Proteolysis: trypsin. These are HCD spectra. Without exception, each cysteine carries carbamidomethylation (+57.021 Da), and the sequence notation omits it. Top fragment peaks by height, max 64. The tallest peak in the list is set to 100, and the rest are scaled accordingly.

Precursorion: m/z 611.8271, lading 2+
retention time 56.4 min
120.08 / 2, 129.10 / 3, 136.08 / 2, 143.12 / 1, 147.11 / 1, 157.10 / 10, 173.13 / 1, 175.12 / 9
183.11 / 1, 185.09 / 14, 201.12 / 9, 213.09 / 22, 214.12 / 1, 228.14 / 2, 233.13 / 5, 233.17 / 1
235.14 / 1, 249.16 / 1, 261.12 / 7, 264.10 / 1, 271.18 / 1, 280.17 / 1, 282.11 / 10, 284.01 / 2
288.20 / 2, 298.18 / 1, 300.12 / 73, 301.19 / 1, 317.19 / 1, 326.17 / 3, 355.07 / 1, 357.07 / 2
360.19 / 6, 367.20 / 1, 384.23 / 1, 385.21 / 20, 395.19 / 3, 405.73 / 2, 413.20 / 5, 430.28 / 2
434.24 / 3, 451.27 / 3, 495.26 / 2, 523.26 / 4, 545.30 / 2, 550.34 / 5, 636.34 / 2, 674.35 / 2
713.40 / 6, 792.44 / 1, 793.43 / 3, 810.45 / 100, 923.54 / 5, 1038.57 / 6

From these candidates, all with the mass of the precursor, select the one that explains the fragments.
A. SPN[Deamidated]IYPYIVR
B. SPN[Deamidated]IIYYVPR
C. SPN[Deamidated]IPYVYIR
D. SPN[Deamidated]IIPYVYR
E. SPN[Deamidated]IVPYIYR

The answer is C, SPN[Deamidated]IPYVYIR. b and y ions that find a matching peak: 9 for A, 8 for B, 12 for C, 8 for D and 9 for E.

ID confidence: 0.99
Peak assignments: y1 175.12, y2 288.20, y3 451.27, y4 550.34, y5 713.40, y6 810.45, y6++ 405.73, y7 923.54, y8 1038.57, b2 185.09, b3 300.12, b4 413.20, y2-NH3 271.18, y3-NH3 434.24, y6-NH3 793.43, b3-H2O 282.11, b4-H2O 395.19, a2 157.10, a4 385.21, internal PN[Deamidated] 213.09, internal PY-CO 233.13, internal PY 261.12, internal PN[Deamidated]I 326.17, internal PYV 360.19, internal PYVY 523.26, internal PYVYI 636.34, immonium Y 136.08